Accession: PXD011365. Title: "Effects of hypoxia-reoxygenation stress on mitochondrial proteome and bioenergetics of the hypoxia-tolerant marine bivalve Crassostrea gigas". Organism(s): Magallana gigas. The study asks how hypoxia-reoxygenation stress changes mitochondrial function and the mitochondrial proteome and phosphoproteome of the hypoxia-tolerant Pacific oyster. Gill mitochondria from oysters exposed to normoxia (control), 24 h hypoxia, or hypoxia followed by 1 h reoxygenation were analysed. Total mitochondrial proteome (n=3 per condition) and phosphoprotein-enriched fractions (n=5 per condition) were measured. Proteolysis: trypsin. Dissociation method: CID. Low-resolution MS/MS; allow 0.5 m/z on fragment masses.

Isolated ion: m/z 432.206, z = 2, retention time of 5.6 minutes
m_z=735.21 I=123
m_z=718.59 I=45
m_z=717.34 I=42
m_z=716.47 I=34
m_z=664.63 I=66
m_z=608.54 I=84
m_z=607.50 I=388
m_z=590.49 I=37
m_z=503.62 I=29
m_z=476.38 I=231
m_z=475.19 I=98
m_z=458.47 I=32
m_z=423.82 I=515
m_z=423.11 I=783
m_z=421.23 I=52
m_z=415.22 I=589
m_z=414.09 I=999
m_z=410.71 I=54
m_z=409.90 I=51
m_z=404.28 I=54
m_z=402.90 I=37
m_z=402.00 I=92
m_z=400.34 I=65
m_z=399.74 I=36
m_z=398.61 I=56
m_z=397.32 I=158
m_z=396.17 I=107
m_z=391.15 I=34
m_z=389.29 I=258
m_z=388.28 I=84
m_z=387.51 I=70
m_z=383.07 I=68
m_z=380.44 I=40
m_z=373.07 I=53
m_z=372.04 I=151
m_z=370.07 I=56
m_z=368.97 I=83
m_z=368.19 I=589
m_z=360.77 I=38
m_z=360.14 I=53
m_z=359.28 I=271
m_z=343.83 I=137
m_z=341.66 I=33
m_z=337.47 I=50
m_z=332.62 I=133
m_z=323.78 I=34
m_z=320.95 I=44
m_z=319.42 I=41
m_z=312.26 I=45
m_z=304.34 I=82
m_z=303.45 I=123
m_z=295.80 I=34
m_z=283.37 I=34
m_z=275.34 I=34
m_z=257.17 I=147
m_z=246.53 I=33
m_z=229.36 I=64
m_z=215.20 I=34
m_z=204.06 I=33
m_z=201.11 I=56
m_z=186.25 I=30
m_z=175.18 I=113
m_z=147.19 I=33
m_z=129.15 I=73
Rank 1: GAQMSGGQK - 0.99
Share of listed intensity explained: 36% | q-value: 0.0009 | Residues whose order the peaks leave open: G1-A2
Ion assignments:
m_z=735.21 I=123 label=y(7)
m_z=718.59 I=45 label=n/a
m_z=717.34 I=42 label=n/a
m_z=716.47 I=34 label=n/a
m_z=664.63 I=66 label=n/a
m_z=608.54 I=84 label=y(6) isotope
m_z=607.50 I=388 label=y(6)
m_z=590.49 I=37 label=n/a
m_z=503.62 I=29 label=n/a
m_z=476.38 I=231 label=y(5)
m_z=475.19 I=98 label=b(5)
m_z=458.47 I=32 label=n/a
m_z=423.82 I=515 label=n/a
m_z=423.11 I=783 label=precursor-18^2+
m_z=421.23 I=52 label=n/a
m_z=415.22 I=589 label=n/a
m_z=414.09 I=999 label=n/a
m_z=410.71 I=54 label=n/a
m_z=409.90 I=51 label=n/a
m_z=404.28 I=54 label=n/a
m_z=402.90 I=37 label=n/a
m_z=402.00 I=92 label=n/a
m_z=400.34 I=65 label=n/a
m_z=399.74 I=36 label=n/a
m_z=398.61 I=56 label=n/a
m_z=397.32 I=158 label=n/a
m_z=396.17 I=107 label=n/a
m_z=391.15 I=34 label=n/a
m_z=389.29 I=258 label=y(4)
m_z=388.28 I=84 label=b(4)
m_z=387.51 I=70 label=n/a
m_z=383.07 I=68 label=n/a
m_z=380.44 I=40 label=n/a
m_z=373.07 I=53 label=n/a
m_z=372.04 I=151 label=n/a
m_z=370.07 I=56 label=n/a
m_z=368.97 I=83 label=n/a
m_z=368.19 I=589 label=y(7)^2+
m_z=360.77 I=38 label=n/a
m_z=360.14 I=53 label=n/a
m_z=359.28 I=271 label=n/a
m_z=343.83 I=137 label=n/a
m_z=341.66 I=33 label=n/a
m_z=337.47 I=50 label=n/a
m_z=332.62 I=133 label=n/a
m_z=323.78 I=34 label=n/a
m_z=320.95 I=44 label=n/a
m_z=319.42 I=41 label=n/a
m_z=312.26 I=45 label=n/a
m_z=304.34 I=82 label=n/a
m_z=303.45 I=123 label=n/a
m_z=295.80 I=34 label=n/a
m_z=283.37 I=34 label=n/a
m_z=275.34 I=34 label=y(2)
m_z=257.17 I=147 label=b(3)
m_z=246.53 I=33 label=n/a
m_z=229.36 I=64 label=a(3)
m_z=215.20 I=34 label=n/a
m_z=204.06 I=33 label=n/a
m_z=201.11 I=56 label=n/a
m_z=186.25 I=30 label=n/a
m_z=175.18 I=113 label=n/a
m_z=147.19 I=33 label=y(1)
m_z=129.15 I=73 label=n/a